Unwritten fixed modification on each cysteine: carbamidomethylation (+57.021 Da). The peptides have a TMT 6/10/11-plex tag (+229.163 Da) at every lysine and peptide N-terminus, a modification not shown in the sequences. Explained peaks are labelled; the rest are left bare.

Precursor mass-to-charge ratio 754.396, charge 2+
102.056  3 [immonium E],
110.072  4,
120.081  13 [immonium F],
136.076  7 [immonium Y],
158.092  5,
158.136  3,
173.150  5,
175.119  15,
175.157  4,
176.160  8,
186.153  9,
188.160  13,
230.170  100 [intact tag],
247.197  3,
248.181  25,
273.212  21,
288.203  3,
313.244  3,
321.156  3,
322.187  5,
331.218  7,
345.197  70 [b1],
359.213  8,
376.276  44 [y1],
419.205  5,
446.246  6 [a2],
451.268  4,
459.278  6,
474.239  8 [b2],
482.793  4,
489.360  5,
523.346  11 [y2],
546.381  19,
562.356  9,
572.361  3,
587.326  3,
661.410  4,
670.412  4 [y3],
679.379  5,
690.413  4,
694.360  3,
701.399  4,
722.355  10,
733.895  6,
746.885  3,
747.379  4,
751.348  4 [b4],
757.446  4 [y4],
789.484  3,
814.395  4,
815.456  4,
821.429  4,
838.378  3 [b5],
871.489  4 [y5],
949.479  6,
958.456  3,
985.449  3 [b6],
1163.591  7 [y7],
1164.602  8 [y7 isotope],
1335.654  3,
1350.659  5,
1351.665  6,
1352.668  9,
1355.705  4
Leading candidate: DEYNSFFK (confident)
Modified residues: only the fixed ones
Formula: C65[13C]8H104N12[15N]2O20
Bond coverage: 7 of 7
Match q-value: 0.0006
Observed mass: 1506.777 Da
Order not shown by the fragments: none

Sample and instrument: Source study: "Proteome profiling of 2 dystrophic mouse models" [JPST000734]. Biological source: Mus musculus. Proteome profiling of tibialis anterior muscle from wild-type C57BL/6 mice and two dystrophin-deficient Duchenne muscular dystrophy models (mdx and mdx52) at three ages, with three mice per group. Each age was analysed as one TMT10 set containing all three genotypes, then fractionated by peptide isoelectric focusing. Sample conditions: strain: C57BL/6 background; material: tibialis anterior muscle; health: mixed: healthy and Duchenne muscular dystrophy models; multiplexed genotypes: wild type, mdx, mdx52 (3 mice each); fraction: IEF fraction 24. Proteins were subjected to digestion with trypsin. The instrument was Q Exactive, and the fragmentation method was HCD.